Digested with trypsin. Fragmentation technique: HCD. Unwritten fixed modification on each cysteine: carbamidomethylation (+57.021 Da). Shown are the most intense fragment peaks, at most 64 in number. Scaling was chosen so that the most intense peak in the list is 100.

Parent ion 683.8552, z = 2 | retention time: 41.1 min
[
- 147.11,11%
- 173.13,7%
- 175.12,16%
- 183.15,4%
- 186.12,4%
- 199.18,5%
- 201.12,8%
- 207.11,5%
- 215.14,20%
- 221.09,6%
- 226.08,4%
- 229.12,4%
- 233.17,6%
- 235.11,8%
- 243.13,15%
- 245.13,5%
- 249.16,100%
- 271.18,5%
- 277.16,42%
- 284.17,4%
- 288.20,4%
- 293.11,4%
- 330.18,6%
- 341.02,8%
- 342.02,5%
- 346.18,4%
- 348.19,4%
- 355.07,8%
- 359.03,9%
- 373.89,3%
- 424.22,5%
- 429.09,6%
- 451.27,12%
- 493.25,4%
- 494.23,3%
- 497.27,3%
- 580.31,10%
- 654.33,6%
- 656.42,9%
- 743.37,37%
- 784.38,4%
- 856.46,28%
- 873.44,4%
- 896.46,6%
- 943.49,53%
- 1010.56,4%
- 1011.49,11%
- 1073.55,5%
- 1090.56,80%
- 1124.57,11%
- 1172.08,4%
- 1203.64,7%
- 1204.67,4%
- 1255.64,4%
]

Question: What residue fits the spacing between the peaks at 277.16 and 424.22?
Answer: The spacing of 147.06 matches phenylalanine (F), whose residue mass is 147.07.

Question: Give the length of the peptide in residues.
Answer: Residues: 10.

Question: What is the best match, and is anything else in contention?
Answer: YLFSLYEYIR [0.99]

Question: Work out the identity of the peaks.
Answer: int(SL-CO) at 173.13; y1 at 175.12; int(SL) at 201.12; int(FS-CO) at 207.11; int(FS) at 235.11; a2 at 249.16; y2-NH3 at 271.18; b2 at 277.16; y2 at 288.20; int(YE) at 293.11; int(LFS-H2O) at 330.18; int(LFS) at 348.19; b3 at 424.22; y3 at 451.27; b4-H2O at 493.25; y4 at 580.31; y5 at 743.37; y6 at 856.46; y7 at 943.49; y8 at 1090.56; y9 at 1203.64

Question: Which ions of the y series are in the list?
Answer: y1, y2, y3, y4, y5, y6, y7, y8 and y9.